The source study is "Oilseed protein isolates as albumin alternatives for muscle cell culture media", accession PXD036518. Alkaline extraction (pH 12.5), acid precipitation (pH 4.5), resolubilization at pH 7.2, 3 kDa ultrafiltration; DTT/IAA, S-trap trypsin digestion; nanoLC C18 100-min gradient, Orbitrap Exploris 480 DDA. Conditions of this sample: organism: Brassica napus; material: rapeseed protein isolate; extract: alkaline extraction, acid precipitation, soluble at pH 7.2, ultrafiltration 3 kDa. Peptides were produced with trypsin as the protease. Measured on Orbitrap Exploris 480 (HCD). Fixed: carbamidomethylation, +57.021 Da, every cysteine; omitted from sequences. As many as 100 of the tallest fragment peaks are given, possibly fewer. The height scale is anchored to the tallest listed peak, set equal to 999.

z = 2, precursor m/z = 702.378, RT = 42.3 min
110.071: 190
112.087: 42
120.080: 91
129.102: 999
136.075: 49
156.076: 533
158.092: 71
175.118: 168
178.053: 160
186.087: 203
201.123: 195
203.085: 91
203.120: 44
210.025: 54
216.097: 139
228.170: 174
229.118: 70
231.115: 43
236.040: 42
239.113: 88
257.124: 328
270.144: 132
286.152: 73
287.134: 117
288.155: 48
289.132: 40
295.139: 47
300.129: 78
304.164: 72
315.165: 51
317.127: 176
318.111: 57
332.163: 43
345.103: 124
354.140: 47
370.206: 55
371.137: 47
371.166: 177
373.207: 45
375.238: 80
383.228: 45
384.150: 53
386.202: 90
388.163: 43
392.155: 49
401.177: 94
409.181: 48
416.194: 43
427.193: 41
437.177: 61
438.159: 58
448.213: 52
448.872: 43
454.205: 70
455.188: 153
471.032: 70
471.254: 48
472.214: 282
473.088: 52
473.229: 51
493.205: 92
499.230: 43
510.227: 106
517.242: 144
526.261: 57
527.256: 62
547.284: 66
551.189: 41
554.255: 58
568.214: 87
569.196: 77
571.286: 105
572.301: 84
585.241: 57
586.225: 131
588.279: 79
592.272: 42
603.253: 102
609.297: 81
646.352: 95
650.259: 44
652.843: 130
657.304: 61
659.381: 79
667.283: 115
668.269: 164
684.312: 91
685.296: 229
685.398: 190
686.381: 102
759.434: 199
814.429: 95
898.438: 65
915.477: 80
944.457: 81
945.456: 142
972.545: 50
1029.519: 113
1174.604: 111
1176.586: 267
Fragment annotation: 156.076 y_1; 257.124 y_2; 1176.586 y_10; 110.071 imm. H; 685.398 b_6-H2O; 228.170 b_2; 652.843 y_11++; 1029.519 y_9; 686.381 b_6-NH3; 814.429 y_7; 120.080 imm. F; 239.113 y_2-H2O; 572.301 y_5; 375.238 b_3; 915.477 y_8; 370.206 y_3; 471.254 y_4
Best match: VKFNTIETTLTH
Estimated confidence: 99%
Calculated mass: 1402.7456 Da; Intensity explained: 25%; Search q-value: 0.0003; Precursor neutral mass: 1402.741 Da